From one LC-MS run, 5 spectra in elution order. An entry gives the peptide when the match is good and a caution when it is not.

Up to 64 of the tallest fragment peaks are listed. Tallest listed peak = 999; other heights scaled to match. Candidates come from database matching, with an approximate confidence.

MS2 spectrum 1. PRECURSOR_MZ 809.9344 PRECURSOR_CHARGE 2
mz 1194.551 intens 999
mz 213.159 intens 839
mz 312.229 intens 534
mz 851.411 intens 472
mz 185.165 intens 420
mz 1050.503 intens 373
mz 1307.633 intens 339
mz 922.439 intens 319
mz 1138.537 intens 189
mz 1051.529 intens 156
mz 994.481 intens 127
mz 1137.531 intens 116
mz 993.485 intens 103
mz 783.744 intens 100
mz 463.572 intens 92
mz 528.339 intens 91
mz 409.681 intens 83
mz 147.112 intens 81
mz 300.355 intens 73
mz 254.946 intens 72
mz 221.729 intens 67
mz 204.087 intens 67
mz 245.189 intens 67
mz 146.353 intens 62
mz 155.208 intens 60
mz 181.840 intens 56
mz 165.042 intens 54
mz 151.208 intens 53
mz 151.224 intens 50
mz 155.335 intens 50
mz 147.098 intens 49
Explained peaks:
- 185.165: a2
- 213.159: b2
- 312.229: b3
- 851.411: y9
- 922.439: y10
- 993.485: y11
- 994.481: y11 M+1
- 1050.503: y12
- 1137.531: y13
- 1194.551: y14
- 1307.633: y15
Peptide: IVVIGSGAAGMTAASSAR (confidence 90%)
Mods: none; Formula: C67H119N21O23S; Precursor error: +2.1 ppm; Matched intensity: 75%; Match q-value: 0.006; Precursor neutral mass: 1617.854 Da; Residues the ladder does not order: I1-V2, G10-R18

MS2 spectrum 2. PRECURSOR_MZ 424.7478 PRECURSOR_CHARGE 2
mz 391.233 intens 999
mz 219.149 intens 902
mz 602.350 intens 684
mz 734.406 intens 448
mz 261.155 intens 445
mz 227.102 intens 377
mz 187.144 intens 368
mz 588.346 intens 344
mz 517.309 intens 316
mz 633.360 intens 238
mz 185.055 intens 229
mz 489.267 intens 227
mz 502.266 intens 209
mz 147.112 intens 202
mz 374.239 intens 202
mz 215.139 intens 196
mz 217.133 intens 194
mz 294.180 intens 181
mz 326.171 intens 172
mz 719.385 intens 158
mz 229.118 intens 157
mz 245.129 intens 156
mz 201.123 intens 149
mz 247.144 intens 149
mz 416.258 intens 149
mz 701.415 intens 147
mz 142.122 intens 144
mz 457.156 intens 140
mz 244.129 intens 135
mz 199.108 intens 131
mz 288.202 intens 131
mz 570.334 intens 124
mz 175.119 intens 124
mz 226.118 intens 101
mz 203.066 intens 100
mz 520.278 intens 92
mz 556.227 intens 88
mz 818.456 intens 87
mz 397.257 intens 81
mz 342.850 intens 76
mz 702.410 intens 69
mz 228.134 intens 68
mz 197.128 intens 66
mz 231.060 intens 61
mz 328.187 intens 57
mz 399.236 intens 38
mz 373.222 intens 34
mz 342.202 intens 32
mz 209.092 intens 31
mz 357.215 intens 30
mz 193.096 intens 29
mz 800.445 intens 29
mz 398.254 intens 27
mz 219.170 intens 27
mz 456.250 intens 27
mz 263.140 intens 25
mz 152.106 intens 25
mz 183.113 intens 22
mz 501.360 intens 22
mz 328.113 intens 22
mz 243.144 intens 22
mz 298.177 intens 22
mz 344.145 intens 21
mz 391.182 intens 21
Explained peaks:
- 147.112: y1
- 219.149: a2
- 243.144: y2-H2O
- 244.129: y2-NH3
- 247.144: b2
- 261.155: y2
- 328.187: int. VID
- 342.202: int. IDI
- 357.215: y3-NH3
- 374.239: y3
- 489.267: y4
- 602.350: y5
- 701.415: y6
Peptide: FVIDINK (confidence 95%)
Mods: none; Formula: C40H65N9O11; Precursor error: +0.8 ppm; Matched intensity: 31%; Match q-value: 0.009; Precursor neutral mass: 847.481 Da; Residues the ladder does not order: none

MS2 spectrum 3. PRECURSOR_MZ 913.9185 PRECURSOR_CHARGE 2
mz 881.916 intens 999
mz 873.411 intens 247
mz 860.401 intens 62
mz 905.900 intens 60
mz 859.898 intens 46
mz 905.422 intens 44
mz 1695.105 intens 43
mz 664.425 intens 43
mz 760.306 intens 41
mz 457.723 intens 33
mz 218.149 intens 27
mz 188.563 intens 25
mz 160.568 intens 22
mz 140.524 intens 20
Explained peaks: none made
Peptide: not identified
Precursor neutral mass: 1825.822 Da

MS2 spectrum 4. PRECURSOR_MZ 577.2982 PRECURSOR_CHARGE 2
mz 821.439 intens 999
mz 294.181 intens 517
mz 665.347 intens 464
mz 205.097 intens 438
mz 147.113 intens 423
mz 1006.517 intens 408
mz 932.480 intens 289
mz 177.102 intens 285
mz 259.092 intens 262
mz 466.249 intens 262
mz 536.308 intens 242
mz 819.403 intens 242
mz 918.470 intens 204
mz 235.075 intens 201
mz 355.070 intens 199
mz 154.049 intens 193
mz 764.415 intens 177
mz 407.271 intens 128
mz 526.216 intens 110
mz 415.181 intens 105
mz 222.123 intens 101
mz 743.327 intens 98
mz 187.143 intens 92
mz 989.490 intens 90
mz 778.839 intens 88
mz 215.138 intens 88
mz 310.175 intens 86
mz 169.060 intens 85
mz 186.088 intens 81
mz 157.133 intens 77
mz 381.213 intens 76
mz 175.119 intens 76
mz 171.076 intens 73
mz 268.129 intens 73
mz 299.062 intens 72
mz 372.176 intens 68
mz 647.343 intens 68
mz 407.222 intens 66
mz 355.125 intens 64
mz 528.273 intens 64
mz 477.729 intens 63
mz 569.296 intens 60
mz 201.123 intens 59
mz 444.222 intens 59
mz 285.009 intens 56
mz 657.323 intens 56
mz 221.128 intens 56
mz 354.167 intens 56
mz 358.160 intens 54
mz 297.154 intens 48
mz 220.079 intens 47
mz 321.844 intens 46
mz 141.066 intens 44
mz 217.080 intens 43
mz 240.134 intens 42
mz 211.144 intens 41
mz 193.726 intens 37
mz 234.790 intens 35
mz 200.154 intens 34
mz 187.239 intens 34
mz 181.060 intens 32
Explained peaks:
- 147.113: y1
- 177.102: a2
- 186.088: int. GQ
- 205.097: b2
- 259.092: int. EE
- 294.181: y2
- 354.167: int. EEL-H2O
- 358.160: int. VEE
- 372.176: int. EEL
- 407.271: y3
- 415.181: int. GVEE
- 466.249: y8-H2O 2+
- 536.308: y4
- 647.343: y5-H2O
- 665.347: y5
- 764.415: y6
- 821.439: y7
- 932.480: y8-NH3
- 1006.517: y9
Peptide: FGQGVEELFK (confidence 99%)
Mods: none; Formula: C54H80N12O16; Precursor error: +0.3 ppm; Matched intensity: 61%; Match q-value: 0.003; Precursor neutral mass: 1152.582 Da; Residues the ladder does not order: none

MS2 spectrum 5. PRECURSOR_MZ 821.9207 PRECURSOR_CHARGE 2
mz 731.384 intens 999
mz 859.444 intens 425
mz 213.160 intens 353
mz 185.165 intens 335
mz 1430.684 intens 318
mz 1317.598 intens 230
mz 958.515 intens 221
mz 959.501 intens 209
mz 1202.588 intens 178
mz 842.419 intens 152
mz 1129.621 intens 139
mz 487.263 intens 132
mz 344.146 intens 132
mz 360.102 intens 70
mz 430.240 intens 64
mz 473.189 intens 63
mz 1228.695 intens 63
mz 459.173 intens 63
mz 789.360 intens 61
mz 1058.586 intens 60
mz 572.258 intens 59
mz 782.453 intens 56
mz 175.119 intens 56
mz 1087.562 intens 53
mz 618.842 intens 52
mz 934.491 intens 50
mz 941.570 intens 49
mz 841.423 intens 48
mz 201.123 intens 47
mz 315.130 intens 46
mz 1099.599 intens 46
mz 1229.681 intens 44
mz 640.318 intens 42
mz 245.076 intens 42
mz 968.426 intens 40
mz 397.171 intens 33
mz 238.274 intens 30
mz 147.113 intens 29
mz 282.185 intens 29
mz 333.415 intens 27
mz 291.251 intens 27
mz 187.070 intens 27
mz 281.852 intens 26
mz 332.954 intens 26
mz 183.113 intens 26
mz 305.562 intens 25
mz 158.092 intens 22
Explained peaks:
- 158.092: y1-NH3
- 175.119: y1
- 185.165: a2
- 213.160: b2
- 245.076: int. DE
- 344.146: int. LDD
- 360.102: int. DDE
- 430.240: y4
- 459.173: int. DDEV
- 473.189: int. LDDE
- 487.263: y5
- 731.384: y7
- 841.423: y8-H2O
- 842.419: y8-NH3
- 859.444: y8
- 958.515: y9
- 1087.562: y10
- 1202.588: y11
- 1317.598: y12
- 1430.684: y13
Peptide: IVLDDEVQPFGPSAR (confidence 45%) / LVLDDEVQPFGPSAR (confidence 45%)
Precursor neutral mass: 1641.827 Da

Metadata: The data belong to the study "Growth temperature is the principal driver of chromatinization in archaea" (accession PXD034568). Recorded for this sample: organism: Methanomassiliicoccus luminyensis; strain: DSM 25720; material: cells; extract: whole cell extract; time: 10 days growth. Digestion of the proteins employed trypsin. The peptide ions were fragmented by HCD; the mass spectrometer was Q Exactive.